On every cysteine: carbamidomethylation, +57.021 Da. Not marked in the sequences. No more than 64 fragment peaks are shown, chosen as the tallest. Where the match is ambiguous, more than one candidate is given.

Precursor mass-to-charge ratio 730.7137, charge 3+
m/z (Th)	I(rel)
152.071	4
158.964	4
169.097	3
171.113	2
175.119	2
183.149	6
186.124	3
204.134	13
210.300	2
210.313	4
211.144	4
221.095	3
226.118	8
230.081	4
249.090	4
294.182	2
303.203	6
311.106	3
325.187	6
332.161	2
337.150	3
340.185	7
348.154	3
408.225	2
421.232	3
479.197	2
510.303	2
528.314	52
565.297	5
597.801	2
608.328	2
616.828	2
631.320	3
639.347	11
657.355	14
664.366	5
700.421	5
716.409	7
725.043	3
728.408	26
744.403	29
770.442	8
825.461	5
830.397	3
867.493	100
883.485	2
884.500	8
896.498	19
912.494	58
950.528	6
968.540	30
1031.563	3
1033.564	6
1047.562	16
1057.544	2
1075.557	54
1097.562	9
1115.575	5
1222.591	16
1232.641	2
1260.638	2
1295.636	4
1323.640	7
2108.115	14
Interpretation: YPRP[Oxidation]TLPAYM[Oxidation]TPIEPQVGK
How sure: 35%
Competing matches: YP[Oxidation]RPTLPAYM[Oxidation]TPIEPQVGK - 35%; something else - 30%
These differ only in where the modification sits.
Fragment ions (best match):
- 867.493: y8
- 912.494: b8
- 1075.557: b9
- 528.314: y5
- 968.540: y9
- 744.403: b6
- 1047.562: a9
- 1222.591: b10
- 657.355: y6
- 204.134: y2
- 639.347: y6-H2O
- 1097.562: y10-H2O
- 884.500: a8
- 770.442: y7
- 226.118: int PQ
- 716.409: a6
- 340.185: int PIE
- 1323.640: b11
- 303.203: y3
- 950.528: y9-H2O
- 325.187: int PQV
- 183.149: int LP-CO
- 664.366: int PIEPQV
- 1115.575: y10
- 565.297: int PIEPQ
- 249.090: int M[Oxidation]T
- 211.144: int LP
- 169.097: int PA
- 186.124: y2-H2O
- 311.106: int YM[Oxidation]
- 631.320: b5
- 725.043: prec-NH3+++
- 221.095: int M[Oxidation]T-CO
- 421.232: b7++
- 332.161: int PAY
- 1260.638: y11-H2O
- 1057.544: b9-H2O
- 479.197: int PAYM[Oxidation]

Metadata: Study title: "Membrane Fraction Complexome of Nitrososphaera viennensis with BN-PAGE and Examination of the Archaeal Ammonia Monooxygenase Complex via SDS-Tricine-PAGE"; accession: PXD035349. The sample originates from Nitrososphaera viennensis EN76. The sample: strain: EN76; material: membrane fraction; medium: freshwater medium with ammonium chloride and pyruvate; setting: continuous bioreactor culture; extract: n-dodecyl-beta-D-maltoside solubilised membrane proteins, gel bands. The protease here was trypsin. The spectra were recorded on Q Exactive HF. Processing: isotope clusters collapsed and converted to charge 1; other peaks left as measured.